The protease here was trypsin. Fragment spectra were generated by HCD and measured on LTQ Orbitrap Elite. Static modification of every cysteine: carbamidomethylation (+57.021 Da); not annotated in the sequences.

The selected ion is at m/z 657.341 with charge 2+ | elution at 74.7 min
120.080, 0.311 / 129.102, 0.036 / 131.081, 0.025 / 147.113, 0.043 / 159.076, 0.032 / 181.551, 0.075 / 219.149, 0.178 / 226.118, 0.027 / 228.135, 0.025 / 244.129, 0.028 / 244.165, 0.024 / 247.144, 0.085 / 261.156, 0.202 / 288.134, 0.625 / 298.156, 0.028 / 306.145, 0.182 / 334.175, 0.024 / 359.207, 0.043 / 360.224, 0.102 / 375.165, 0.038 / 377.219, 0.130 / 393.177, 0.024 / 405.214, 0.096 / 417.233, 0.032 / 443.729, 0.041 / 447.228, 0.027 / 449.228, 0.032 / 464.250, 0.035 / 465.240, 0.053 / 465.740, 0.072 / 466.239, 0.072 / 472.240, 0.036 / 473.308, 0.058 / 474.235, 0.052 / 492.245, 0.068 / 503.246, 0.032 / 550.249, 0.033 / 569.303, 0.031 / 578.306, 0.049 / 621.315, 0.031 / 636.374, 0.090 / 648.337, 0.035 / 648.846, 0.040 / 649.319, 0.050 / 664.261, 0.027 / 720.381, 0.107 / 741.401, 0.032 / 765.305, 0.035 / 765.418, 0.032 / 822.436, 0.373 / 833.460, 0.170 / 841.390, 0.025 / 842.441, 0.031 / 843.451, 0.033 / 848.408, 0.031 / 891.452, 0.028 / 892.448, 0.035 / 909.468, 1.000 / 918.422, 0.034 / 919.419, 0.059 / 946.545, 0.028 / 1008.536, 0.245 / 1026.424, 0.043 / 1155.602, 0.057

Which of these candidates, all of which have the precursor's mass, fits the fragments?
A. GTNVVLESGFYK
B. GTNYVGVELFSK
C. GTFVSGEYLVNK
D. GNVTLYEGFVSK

Select C (GTFVSGEYLVNK). In terms of matched b and y ions, the counts are 4 for A, 4 for B, 15 for C and 2 for D.

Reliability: 99%
Labelled peaks: 909.468 (y8) | 288.134 (b3-H2O) | 822.436 (y7) | 120.080 (imm F) | 1008.536 (y9) | 261.156 (y2) | 306.145 (b3) | 219.149 (int. FV-CO) | 377.219 (a4) | 360.224 (y3) | 405.214 (b4) | 636.374 (y5) | 247.144 (int. FV) | 492.245 (b5) | 473.308 (y4) | 1155.602 (y10) | 474.235 (b5-H2O) | 578.306 (y10++) | 147.113 (y1) | 129.102 (y1-H2O) | 648.337 (parent-H2O++) | 464.250 (a5) | 892.448 (y8-NH3) | 765.418 (y6) | 159.076 (b2) | 569.303 (y10-H2O++) | 244.129 (y2-NH3) | 891.452 (y8-H2O) | 131.081 (a2) | 334.175 (int. FVS)